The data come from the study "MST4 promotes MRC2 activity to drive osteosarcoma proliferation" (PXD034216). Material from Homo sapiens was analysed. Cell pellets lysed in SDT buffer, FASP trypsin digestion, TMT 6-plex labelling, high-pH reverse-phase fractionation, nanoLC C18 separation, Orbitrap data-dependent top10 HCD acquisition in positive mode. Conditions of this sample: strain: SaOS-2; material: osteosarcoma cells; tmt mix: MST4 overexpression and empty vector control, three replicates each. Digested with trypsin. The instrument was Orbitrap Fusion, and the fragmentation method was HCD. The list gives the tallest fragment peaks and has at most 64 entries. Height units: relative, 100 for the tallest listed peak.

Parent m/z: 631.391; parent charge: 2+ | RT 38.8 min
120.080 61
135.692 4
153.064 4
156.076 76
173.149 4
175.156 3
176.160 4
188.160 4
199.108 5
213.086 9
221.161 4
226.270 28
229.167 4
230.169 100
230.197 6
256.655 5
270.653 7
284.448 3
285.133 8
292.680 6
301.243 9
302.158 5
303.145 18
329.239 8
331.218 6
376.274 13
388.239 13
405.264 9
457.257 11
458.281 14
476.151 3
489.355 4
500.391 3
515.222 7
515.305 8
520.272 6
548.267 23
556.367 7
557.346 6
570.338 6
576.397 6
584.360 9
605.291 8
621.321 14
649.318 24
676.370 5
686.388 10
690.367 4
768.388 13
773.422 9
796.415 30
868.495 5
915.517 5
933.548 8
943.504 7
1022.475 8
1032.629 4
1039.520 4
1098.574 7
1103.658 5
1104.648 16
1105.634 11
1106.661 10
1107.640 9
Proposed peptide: [TMT6plex]-VEVESLK[TMT6plex]
P(correct): 45%
Alternative assignments: [TMT6plex]-VEVESIK[TMT6plex] [45%]
Mass alone cannot separate the I and L versions.
Measured neutral mass: 1260.767 Da
Fragment annotation under the best match:
230.169,intact tag
301.243,a1
329.239,b1
376.274,y1
458.281,b2
489.355,y2
557.346,b3
576.397,y3
686.388,b4
773.422,b5
868.495,b6-18
915.517,y6-18
933.548,y6